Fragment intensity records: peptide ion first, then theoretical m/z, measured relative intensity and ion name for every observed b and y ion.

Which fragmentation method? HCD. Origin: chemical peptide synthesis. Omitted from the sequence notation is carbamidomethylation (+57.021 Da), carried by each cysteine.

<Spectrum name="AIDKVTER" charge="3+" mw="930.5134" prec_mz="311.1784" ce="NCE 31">
<masses>175.119 185.128 264.163 304.162 316.690 374.203 405.209 430.745 504.278 632.373 747.400</masses>
<heights>539 30 40 80 170 110 769 10 999 170 200</heights>
<annotation>"y1" "b2" "b5^2" "y2" "y5^2" "y6^2" "y3" "y7^2" "y4" "y5" "y6"</annotation>
</Spectrum>

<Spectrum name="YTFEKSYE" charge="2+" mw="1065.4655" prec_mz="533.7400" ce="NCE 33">
<masses>148.060 265.118 311.124 452.208 526.251 655.293 756.356 802.362 903.409</masses>
<heights>410 549 120 40 679 649 170 999 519</heights>
<annotation>"y1" "b2" "y2" "y7^2" "y4" "y5" "b6" "y6" "y7"</annotation>
</Spectrum>

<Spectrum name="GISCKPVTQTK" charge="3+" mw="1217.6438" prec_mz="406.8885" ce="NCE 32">
<masses>147.113 171.113 248.160 258.145 337.198 376.219 401.245 477.267 481.260 524.776 576.335 673.388 801.483</masses>
<heights>190 180 170 10 30 60 70 310 50 180 80 999 150</heights>
<annotation>"y1" "b2" "y2" "b3" "y6^2" "y3" "y7^2" "y4" "y8^2" "y9^2" "y5" "y6" "y7"</annotation>
</Spectrum>

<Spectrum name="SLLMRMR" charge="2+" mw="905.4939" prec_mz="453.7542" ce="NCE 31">
<masses>175.119 201.123 297.154 306.159 314.207 353.696 410.238 445.248 462.261 593.301 601.349 706.385 732.390</masses>
<heights>763 999 73 236 164 309 291 581 54 254 327 327 182</heights>
<annotation>"y1" "b2" "y4^2" "y2" "b3" "y5^2" "y6^2" "b4" "y3" "y4" "b5" "y5" "b6"</annotation>
</Spectrum>

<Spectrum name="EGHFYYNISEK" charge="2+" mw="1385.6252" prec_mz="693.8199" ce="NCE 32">
<masses>147.113 276.155 324.130 363.187 456.188 471.199 476.271 590.314 600.788 629.299 634.262 753.378 797.325 911.368 916.441 1024.452 1063.510 1111.484 1200.568 1240.527</masses>
<heights>390 200 999 719 50 280 190 210 490 90 220 390 150 290 789 90 739 40 20 20</heights>
<annotation>"y1" "y2" "b3" "y3" "b7^2" "b4" "y4" "y5" "y9^2" "y10^2" "b5" "y6" "b6" "b7" "y7" "b8" "y8" "b9" "y9" "b10"</annotation>
</Spectrum>

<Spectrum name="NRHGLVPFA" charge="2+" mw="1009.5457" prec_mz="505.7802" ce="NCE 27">
<masses>237.123 271.151 289.662 334.176 339.196 387.722 433.245 461.256 465.232 578.316 677.384</masses>
<heights>50 20 20 619 140 180 40 100 10 100 999</heights>
<annotation>"y2" "b2" "b5^2" "y3" "b6^2" "b7^2" "y4" "b8^2" "b4" "b5" "b6"</annotation>
</Spectrum>

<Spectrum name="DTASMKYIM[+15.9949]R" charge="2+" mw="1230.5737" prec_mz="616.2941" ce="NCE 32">
<masses>175.119 217.082 288.119 322.154 363.702 375.151 429.222 435.238 472.738 508.257 558.781 598.302 726.397 797.350 857.437 910.434 944.469 1015.506</masses>
<heights>407 629 259 111 148 518 111 296 592 814 666 999 814 148 629 74 703 333</heights>
<annotation>"y1" "b2" "b3" "y2" "y5^2" "b4" "y6^2" "y3" "y7^2" "y8^2" "y9^2" "y4" "y5" "b7" "y6" "b8" "y7" "y8"</annotation>
</Spectrum>

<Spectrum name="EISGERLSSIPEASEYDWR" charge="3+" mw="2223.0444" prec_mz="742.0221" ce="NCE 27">
<masses>175.119 243.134 361.198 476.225 480.243 536.785 576.751 633.293 639.289 672.331 768.331 785.415 855.363 872.447 926.400 947.950 959.479 991.466 1055.443 1072.563 1152.496 1298.659 1369.696</masses>
<heights>40 50 490 50 30 10 999 10 180 10 110 20 340 30 440 30 350 360 190 849 729 30 10</heights>
<annotation>"y1" "b2" "y2" "y3" "b9^2" "b10^2" "y9^2" "y10^2" "y4" "b6" "y5" "b7" "y6" "b8" "y7" "y16^2" "b9" "y17^2" "y8" "b10" "y9" "b12" "b13"</annotation>
</Spectrum>

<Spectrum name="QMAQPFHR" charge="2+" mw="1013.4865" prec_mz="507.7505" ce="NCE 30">
<masses>175.119 260.106 278.653 312.178 331.143 378.201 459.246 556.299 684.358 755.395 840.382 886.435</masses>
<heights>190 80 40 90 170 20 20 999 120 519 10 90</heights>
<annotation>"y1" "b2" "y4^2" "y2" "b3" "y6^2" "y3" "y4" "y5" "y6" "b7" "y7"</annotation>
</Spectrum>

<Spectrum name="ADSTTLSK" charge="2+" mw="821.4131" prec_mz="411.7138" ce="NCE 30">
<masses>147.113 187.071 234.145 274.103 347.229 448.277 549.324 636.356 751.383</masses>
<heights>170 559 519 40 260 360 230 999 430</heights>
<annotation>"y1" "b2" "y2" "b3" "y3" "y4" "y5" "y6" "y7"</annotation>
</Spectrum>

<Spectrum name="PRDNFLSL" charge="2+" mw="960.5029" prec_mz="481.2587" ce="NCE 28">
<masses>132.102 219.134 254.161 315.653 332.218 369.188 372.195 415.711 483.231 630.299 743.383 830.416</masses>
<heights>330 929 30 120 20 10 60 190 130 929 999 280</heights>
<annotation>"y1" "y2" "b2" "b5^2" "y3" "b3" "b6^2" "b7^2" "b4" "b5" "b6" "b7"</annotation>
</Spectrum>

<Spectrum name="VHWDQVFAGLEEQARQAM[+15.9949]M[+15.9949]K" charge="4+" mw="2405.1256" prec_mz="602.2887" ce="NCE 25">
<masses>147.113 237.135 294.148 333.653 383.188 423.214 434.212 456.220 456.722 475.227 492.240 498.242 498.906 520.751 538.241 547.929 562.763 627.284 666.299 683.826 712.337 747.856 765.368 821.390 870.924 912.436 983.473 1040.495</masses>
<heights>20 20 10 80 100 20 20 30 100 20 50 20 50 10 30 110 90 300 370 140 999 859 579 480 20 100 30 50</heights>
<annotation>"y1" "b2" "y2" "b5^2" "b6^2" "b3" "y7^2" "y11^3" "b7^2" "y12^3" "b8^2" "y8^2" "y13^3" "b9^2" "b4" "y14^3" "y9^2" "y10^2" "b5" "y11^2" "y12^2" "y13^2" "b6" "y14^2" "y15^2" "b7" "b8" "b9"</annotation>
</Spectrum>

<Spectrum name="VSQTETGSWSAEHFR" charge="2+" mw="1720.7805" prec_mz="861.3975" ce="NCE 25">
<masses>175.119 322.187 416.214 459.246 545.257 588.289 703.326 704.318 746.358 768.347 811.863 932.437 1019.469 1076.491 1177.538 1306.581 1407.629</masses>
<heights>100 140 100 330 90 100 80 320 500 410 559 440 260 769 999 250 290</heights>
<annotation>"y1" "y2" "b4" "y3" "b5" "y4" "b7" "y12^2" "y6" "y13^2" "y14^2" "y7" "y8" "y9" "y10" "y11" "y12"</annotation>
</Spectrum>

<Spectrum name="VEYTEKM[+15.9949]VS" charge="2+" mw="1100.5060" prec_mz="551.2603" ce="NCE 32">
<masses>106.050 205.118 229.118 352.154 355.673 392.182 437.205 449.205 480.249 493.229 609.291 622.272 710.339 750.367 873.402 897.402 1002.445</masses>
<heights>100 50 999 100 10 50 20 20 230 40 170 80 270 160 450 210 110</heights>
<annotation>"y1" "y2" "b2" "y3" "y6^2" "b3" "y7^2" "b7^2" "y4" "b4" "y5" "b5" "y6" "b6" "y7" "b7" "y8"</annotation>
</Spectrum>